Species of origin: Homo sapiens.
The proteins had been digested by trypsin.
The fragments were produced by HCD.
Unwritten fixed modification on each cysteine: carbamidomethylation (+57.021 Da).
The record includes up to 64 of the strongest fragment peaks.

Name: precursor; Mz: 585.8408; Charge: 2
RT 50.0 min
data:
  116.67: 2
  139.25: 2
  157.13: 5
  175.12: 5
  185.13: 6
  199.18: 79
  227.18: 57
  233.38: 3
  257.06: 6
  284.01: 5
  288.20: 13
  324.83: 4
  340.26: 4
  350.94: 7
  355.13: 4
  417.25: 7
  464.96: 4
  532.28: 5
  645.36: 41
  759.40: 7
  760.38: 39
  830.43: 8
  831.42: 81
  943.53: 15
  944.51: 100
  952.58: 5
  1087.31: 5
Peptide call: ILIADLN(deam)ELR [0.99]
Modified residues: deamidation on N7
Elemental formula: C52H91N13O17
Theoretical neutral mass: 1169.6656 Da
Explained intensity: 84%
Protein's organism: Homo sapiens
Matched peaks: 175.12 y(1), 288.20 y(2), 417.25 y(3), 645.36 y(5), 760.38 y(6), 831.42 y(7), 944.51 y(8), 227.18 b(2), 340.26 b(3), 199.18 a(2), 157.13 internal IA-CO, 185.13 internal IA